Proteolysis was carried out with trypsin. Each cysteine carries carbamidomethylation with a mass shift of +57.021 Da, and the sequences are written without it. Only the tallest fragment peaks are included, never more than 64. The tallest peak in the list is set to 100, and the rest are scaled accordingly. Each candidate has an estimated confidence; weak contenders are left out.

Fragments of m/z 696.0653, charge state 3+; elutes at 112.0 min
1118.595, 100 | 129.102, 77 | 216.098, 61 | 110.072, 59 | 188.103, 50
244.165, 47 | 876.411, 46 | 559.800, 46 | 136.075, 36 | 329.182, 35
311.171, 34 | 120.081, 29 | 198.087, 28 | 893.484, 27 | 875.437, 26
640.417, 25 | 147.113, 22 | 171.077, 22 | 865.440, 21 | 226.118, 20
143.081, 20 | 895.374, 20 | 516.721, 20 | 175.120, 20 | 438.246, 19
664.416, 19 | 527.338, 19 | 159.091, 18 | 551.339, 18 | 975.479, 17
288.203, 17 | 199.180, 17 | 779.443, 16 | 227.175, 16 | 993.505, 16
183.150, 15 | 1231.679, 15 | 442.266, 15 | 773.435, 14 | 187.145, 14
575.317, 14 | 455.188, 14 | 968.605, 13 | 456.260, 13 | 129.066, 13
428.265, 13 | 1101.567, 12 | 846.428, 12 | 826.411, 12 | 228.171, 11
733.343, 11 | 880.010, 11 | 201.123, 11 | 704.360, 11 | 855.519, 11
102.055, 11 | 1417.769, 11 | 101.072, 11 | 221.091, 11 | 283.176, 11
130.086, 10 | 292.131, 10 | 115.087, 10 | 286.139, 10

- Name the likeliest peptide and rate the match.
  NTILVKWLPQNDLLGHPK
Probability correct: 0.99

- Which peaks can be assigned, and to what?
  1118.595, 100 y10 | 129.102, 77 y1-18 | 216.098, 61 b2 | 110.072, 59 immonium H | 188.103, 50 a2
244.165, 47 y2 | 876.411, 46 ? | 559.800, 46 y10(2+) | 136.075, 36 ? | 329.182, 35 b3
311.171, 34 b3-18 | 120.081, 29 ? | 198.087, 28 b2-18 | 893.484, 27 y8 | 875.437, 26 ?
640.417, 25 ? | 147.113, 22 y1 | 171.077, 22 ? | 865.440, 21 ? | 226.118, 20 int(PQ)
143.081, 20 ? | 895.374, 20 ? | 516.721, 20 ? | 175.120, 20 ? | 438.246, 19 y4
664.416, 19 y6 | 527.338, 19 int(LVKW) | 159.091, 18 immonium W | 551.339, 18 ? | 975.479, 17 ?
288.203, 17 ? | 199.180, 17 int(IL-28) | 779.443, 16 y7 | 227.175, 16 int(IL) | 993.505, 16 ?
183.150, 15 ? | 1231.679, 15 y11 | 442.266, 15 b4 | 773.435, 14 y13(2+) | 187.145, 14 ?
575.317, 14 ? | 455.188, 14 int(PQND) | 968.605, 13 b8 | 456.260, 13 ? | 129.066, 13 ?
428.265, 13 int(KWL) | 1101.567, 12 y10-17 | 846.428, 12 ? | 826.411, 12 ? | 228.171, 11 int(VK)
733.343, 11 ? | 880.010, 11 ? | 201.123, 11 ? | 704.360, 11 ? | 855.519, 11 b7
102.055, 11 ? | 1417.769, 11 y12 | 101.072, 11 immonium Q | 221.091, 11 ? | 283.176, 11 ?
130.086, 10 y1-17 | 292.131, 10 ? | 115.087, 10 ? | 286.139, 10 ?

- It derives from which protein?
  UDP-glucuronosyltransferase 1A7 (Ugt1a7, Q6ZQM8), residues 346 to 363; it is shared, with other genes numbering 10.